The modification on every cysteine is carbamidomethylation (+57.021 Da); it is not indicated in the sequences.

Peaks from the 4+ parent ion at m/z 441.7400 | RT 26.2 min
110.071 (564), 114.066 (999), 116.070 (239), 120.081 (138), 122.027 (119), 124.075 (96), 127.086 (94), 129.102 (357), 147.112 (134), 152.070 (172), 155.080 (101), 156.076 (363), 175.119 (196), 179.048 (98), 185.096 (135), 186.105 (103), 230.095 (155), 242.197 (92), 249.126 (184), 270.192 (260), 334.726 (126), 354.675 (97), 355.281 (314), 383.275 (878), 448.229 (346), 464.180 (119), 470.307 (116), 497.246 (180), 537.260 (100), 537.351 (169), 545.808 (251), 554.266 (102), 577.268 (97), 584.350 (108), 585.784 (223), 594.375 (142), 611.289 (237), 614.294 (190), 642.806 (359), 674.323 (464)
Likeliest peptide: RLLPGGPGRADPESWR
Estimated probability: 0.99
Mods: none | Formula: C77H122N26O22 | Monoisotopic mass: 1762.9227 Da | Backbone bonds with an ion: 10 of 15 | Source protein: Transmembrane protein 178A (TMEM178A, Q8NBL3) | Species: Homo sapiens | Neutral mass: 1762.931 Da | Order taken from the database: R1-L2, G8-D11, S14-W15
Annotated peaks:
127.086 b2-NH3++
155.080 int PG
175.119 y1
242.197 a2
270.192 b2
355.281 a3
383.275 b3
448.229 y3
497.246 int PGRAD
537.260 y9++
537.351 b5
545.808 b11++
577.268 y4
585.784 y10++
594.375 b6
614.294 y11++
642.806 y12++
674.323 y5

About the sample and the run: Sample from Homo sapiens. Sample details: material: urine; clinical group: healthy; extract: endogenous peptide fraction (ultrafiltrate); fraction: fraction 7-9; method: LC-MS/MS, Q Exactive. Fragmentation used: HCD.